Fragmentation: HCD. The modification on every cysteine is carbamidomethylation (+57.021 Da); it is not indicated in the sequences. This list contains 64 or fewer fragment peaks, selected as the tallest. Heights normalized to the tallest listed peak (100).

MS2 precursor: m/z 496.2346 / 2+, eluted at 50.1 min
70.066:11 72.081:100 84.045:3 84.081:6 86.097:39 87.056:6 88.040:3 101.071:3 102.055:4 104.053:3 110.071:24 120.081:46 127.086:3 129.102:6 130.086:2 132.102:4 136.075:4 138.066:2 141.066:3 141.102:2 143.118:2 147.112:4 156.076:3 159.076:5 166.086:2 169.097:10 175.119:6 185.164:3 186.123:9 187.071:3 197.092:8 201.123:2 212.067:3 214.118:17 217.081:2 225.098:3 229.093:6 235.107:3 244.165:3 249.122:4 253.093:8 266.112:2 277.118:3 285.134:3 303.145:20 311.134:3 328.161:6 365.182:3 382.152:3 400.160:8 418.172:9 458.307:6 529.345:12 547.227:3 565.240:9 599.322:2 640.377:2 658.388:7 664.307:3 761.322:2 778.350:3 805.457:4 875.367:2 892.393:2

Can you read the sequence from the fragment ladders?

The precursor has m/z 496.2346 and charge 2+, which gives a neutral mass of 990.455 Da.

y series, reading in from the C-terminus, initial value water plus a proton (19.018):
y1 166.086: +147.068 = F
y2 303.145: +137.059 = H
y3 418.172: +115.027 = D
y4 565.240: +147.068 = F
y5 664.307: +99.067 = V
y6 778.350: +114.043 = N
y7 892.393: +114.043 = N
From the last y ion up to MH+: 99.07 = V

Here is the b series, read from the N-terminus and starting from a proton (1.007):
b2 214.118: +213.111 = tentatively G + R, or N + V, order unknown
b3 328.161: +114.043 = N

Peptide: VNNVFDHF | calculated mass: 990.456 Da.

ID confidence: 99%
Fragment annotation: 166.086 = y1; 303.145 = y2; 418.172 = y3; 565.240 = y4; 664.307 = y5; 778.350 = y6; 892.393 = y7; 214.118 = b2; 328.161 = b3; 285.134 = y2-H2O; 400.160 = y3-H2O; 547.227 = y4-H2O; 761.322 = y6-NH3; 875.367 = y7-NH3; 197.092 = b2-NH3; 311.134 = b3-NH3; 186.123 = a2; 225.098 = DH-CO internal; 229.093 = NN internal; 253.093 = DH internal; 72.081 = imm(V); 87.056 = imm(N); 88.040 = imm(D); 110.071 = imm(H); 120.081 = imm(F)